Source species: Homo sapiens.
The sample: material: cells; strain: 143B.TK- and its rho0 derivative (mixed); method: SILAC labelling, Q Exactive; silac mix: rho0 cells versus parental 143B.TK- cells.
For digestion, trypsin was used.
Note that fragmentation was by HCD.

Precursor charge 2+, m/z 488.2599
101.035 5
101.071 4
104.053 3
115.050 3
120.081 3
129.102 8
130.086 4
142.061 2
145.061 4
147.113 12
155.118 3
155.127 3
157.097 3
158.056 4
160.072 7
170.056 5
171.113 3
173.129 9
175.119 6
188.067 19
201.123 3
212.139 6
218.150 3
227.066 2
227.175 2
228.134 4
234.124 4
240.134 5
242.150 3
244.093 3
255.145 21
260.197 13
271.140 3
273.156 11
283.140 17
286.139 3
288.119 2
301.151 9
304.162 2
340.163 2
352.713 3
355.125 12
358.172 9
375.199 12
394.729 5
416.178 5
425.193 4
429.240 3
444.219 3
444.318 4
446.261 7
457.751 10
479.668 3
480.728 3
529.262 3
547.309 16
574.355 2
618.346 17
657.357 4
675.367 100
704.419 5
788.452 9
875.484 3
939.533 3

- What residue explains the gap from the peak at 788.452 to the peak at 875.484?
  Gap of 87.032 observed, consistent with residue mass 87.032 for serine (S).

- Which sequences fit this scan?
  [Carbamyl]-GSLGATGEIK, very strong, 99%

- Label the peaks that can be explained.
  - b1, 101.035
- y1-H2O, 129.102
- y1-NH3, 130.086
- y1, 147.113
- a2, 160.072
- b2-H2O, 170.056
- internal LG, 171.113
- internal SL-CO, 173.129
- b2, 188.067
- internal SL, 201.123
- internal LGA, 242.150
- y2, 260.197
- a3, 273.156
- b3-H2O, 283.140
- internal TGE, 288.119
- b3, 301.151
- b4-H2O, 340.163
- b4, 358.172
- y8++, 394.729
- y4, 446.261
- y5, 547.309
- y6, 618.346
- y7-H2O, 657.357
- y7, 675.367
- y8, 788.452
- y9, 875.484